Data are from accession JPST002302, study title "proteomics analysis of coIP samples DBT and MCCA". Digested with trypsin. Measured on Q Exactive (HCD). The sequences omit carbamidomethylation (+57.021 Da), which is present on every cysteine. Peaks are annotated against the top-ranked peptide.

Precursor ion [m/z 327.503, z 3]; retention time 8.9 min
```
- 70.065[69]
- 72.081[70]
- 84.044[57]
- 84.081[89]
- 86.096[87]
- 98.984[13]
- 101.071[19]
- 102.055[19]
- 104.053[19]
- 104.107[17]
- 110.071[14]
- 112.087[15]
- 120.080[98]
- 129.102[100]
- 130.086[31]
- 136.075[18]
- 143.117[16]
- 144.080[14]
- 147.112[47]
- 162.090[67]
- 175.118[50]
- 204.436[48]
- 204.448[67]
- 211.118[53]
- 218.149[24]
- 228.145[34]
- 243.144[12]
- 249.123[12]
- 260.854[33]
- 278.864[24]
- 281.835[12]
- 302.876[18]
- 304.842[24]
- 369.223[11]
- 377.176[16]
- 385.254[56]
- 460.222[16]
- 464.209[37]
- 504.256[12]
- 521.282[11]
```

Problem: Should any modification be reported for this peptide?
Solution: No modifications to list.

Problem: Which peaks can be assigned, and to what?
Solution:
m/z 129.102: y1-H2O
m/z 120.080: imm. F
m/z 84.081: imm. K-NH3
m/z 84.044: imm. E-H2O
m/z 211.118: b2-NH3
m/z 147.112: y1
m/z 228.145: b2
m/z 130.086: y1-NH3
m/z 218.149: y2
m/z 104.053: imm. M
m/z 101.071: imm. Q
m/z 102.055: imm. E
m/z 377.176: y6 2+
m/z 460.222: y4-NH3
m/z 112.087: imm. R-NH3
m/z 504.256: b4

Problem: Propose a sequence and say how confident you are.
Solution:
  ARFEQMAK: confident, 98%

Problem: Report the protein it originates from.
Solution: Nexilin (Nexn, Q7TPW1), residues 446 to 453.